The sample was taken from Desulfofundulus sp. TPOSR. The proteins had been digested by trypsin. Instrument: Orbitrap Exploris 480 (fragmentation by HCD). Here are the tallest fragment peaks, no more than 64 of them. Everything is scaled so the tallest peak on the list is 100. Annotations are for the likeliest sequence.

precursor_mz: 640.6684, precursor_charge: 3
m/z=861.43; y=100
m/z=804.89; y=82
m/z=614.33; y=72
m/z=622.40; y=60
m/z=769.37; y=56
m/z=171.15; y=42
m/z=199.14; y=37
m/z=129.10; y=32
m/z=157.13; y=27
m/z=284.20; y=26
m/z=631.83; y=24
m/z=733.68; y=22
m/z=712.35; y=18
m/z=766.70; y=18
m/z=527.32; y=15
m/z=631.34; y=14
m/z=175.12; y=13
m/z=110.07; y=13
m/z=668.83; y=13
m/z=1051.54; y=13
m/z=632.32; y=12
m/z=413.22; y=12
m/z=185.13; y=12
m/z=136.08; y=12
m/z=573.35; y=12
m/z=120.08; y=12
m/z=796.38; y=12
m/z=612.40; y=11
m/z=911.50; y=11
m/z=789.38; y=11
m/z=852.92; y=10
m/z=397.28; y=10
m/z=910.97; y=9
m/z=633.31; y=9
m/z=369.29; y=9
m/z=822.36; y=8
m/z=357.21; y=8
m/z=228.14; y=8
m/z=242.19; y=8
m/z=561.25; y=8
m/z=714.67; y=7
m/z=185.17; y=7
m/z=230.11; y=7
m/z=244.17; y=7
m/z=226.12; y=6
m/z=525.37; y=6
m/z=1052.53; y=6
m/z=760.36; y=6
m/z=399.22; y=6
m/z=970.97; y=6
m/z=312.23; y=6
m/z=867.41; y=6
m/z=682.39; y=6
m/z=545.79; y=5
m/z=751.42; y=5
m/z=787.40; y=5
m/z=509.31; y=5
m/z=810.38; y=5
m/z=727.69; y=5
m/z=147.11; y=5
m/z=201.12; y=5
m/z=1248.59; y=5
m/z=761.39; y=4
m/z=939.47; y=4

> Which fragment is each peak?
175.12: y1, 573.35: y4, 633.31: y10^2, 668.83: y11^2, 712.35: y12^2, 769.37: y13^2, 804.89: y14^2, 861.43: y15^2, 910.97: y16^2, 199.14: b2, 312.23: b3, 1248.59: y10-NH3, 760.36: y13-H2O^2, 796.38: y14-NH3^2, 852.92: y15-NH3^2, 171.15: a2, 157.13: IA-CO internal, 185.13: IA internal, 284.20: VIA internal, 136.08: Y immonium

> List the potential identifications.
VVIANSAGEYVEDERIR
Certainty: near certain, 99%

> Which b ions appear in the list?
b2 and b3.

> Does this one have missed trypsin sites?
Cleavage was missed after R15, for a total of 1.